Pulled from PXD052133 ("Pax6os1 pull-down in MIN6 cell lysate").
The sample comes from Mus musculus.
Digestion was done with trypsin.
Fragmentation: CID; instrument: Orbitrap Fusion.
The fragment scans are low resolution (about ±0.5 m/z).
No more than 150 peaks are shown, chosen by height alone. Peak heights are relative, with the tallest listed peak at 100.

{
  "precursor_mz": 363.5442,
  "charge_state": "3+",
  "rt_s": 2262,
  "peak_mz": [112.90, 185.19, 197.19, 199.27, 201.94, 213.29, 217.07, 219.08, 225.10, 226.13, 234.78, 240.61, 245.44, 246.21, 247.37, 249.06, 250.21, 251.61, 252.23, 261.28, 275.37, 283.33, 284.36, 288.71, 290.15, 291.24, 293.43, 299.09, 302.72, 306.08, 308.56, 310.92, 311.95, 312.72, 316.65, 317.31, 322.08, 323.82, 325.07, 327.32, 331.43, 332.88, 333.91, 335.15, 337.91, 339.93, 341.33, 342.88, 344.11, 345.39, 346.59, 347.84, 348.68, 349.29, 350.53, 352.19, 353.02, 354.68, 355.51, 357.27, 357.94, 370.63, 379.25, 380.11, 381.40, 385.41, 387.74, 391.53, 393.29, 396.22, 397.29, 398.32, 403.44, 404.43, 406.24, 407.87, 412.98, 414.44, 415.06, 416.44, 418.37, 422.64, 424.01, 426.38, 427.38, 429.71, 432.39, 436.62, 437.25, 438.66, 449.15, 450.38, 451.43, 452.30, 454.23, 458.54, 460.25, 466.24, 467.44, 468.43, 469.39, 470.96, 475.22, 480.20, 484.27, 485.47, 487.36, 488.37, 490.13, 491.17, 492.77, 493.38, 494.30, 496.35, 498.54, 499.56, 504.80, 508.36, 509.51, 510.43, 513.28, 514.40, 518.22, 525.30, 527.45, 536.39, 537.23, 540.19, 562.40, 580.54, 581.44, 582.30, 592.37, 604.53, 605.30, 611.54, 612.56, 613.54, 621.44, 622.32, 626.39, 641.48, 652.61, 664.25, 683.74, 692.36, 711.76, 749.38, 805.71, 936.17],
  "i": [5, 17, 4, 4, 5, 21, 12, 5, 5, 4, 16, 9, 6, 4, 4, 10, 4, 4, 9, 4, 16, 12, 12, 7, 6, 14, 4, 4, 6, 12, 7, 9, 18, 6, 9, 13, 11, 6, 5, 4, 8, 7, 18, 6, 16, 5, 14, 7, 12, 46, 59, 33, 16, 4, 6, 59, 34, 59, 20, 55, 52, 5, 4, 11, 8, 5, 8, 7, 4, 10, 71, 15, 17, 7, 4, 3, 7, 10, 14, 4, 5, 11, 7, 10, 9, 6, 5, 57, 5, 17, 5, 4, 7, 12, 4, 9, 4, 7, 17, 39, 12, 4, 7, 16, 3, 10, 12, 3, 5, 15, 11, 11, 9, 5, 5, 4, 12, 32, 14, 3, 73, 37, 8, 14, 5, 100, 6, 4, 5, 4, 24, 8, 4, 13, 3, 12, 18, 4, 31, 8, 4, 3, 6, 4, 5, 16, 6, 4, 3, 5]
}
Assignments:
m/z 397.29: y3 +LEK[Label:13C(6)15N(2)]
m/z 234.78: y4^2 +A
m/z 581.44: y5 +L
m/z 291.24: y5^2
m/z 379.25: b3 +QHI
m/z 508.36: b4 +E
m/z 621.44: b5 +L
m/z 346.59: b6^2 +A
m/z 337.91: b6-H2O^2
m/z 403.44: b7^2 or y7-H2O^2
m/z 357.94: prec-H2O^3
m/z 398.32: y3 isotope
m/z 509.51: b4 isotope
m/z 582.30: y5 isotope
m/z 622.32: b5 isotope
Candidates:
#1 QHIELALEK[Label:13C(6)15N(2)] [probable, 95%]
PTMs: a heavy SILAC label on K9 | Chemical formula: C42[13C]6H81N11[15N]2O15 | Theoretical neutral mass: 1087.6117 Da | Matched intensity: 19% | Bond coverage: 4 of 8 | From protein: MICOS complex subunit Mic60 (Immt, Q8CAQ8) | Residues: 427-435 | Organism: Mus musculus | Order taken from the database: Q1-I3, L7-K9